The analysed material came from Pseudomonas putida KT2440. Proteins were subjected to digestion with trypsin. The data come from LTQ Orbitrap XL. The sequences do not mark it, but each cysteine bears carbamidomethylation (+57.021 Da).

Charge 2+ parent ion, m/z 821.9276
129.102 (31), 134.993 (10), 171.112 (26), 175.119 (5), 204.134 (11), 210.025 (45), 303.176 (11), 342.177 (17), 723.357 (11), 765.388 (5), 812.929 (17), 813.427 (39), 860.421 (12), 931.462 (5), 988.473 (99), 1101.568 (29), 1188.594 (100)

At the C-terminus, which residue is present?
Arginine (R).

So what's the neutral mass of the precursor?
1641.841 Da, obtained as 2 × (m/z − 1.00728).

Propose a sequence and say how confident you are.
IGANVSIGAHCFIGAR
Match confidence: secure
Other contenders: none

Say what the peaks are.
175.119,y_1
303.176,y_3
723.357,y_6
860.421,y_7
931.462,y_8
988.473,y_9
1101.568,y_10
1188.594,y_11
765.388,y_15 2+
171.112,b_2
812.929,precursor-H2O 2+
813.427,precursor-NH3 2+
342.177,int. GANV

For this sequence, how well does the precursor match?
The calculated m/z equals 821.9277; accordingly, the error equals -0.2 ppm.